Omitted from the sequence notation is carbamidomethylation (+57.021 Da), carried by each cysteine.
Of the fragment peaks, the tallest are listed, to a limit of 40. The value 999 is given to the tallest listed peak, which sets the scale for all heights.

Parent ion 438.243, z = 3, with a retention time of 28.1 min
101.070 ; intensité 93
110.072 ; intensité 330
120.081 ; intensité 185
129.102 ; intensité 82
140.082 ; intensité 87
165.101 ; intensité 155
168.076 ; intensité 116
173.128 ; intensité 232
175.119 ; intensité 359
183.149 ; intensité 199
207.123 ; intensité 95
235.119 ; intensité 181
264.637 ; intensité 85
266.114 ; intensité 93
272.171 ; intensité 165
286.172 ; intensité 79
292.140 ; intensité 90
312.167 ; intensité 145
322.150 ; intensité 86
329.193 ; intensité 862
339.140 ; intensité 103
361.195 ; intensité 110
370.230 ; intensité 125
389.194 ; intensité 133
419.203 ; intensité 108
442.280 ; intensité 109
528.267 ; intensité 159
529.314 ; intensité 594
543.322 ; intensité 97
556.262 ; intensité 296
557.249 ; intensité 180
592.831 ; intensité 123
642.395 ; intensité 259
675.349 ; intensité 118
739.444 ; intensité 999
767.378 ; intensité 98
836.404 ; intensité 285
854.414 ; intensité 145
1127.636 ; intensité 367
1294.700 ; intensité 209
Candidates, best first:
#1 QGPGPHPLSIPGR	99%
Theoretical neutral mass: 1311.7048 Da; Matched intensity: 74%; Bond coverage: 8 of 12; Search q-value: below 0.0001; Source protein: K Homology domain-containing protein (SMACR_06322, A0A8S9A2Y0); Location: 125-137
Identified fragments:
y1 175.119
y3 329.193
y3(2+) 165.101
y4 442.280
y5 529.314
y6 642.395
y7 739.444
y7(2+) 370.230
y11 1127.636
y12(2+) 592.831
y3-17 312.167
b2-18 168.076
b3-17 266.114
b4-18 322.150
b5-18 419.203
b6-18 556.262
b6-17 557.249
b8-17 767.378
b9-17 854.414
a1 101.070
int PH-28 207.123
int PH 235.119
int GPH 292.140
int PGPH 389.194
imm(H) 110.072

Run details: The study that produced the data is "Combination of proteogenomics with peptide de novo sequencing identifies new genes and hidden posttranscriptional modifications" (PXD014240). Species sampled: Sordaria macrospora. Experimental condition: strain: R19027 (wild type); genotype: wild type; genome: PRJNA391581; material: mycelium; time: 7 days; medium: BMM liquid medium; method: trypsin digestion, pH 8. The sample was digested using trypsin.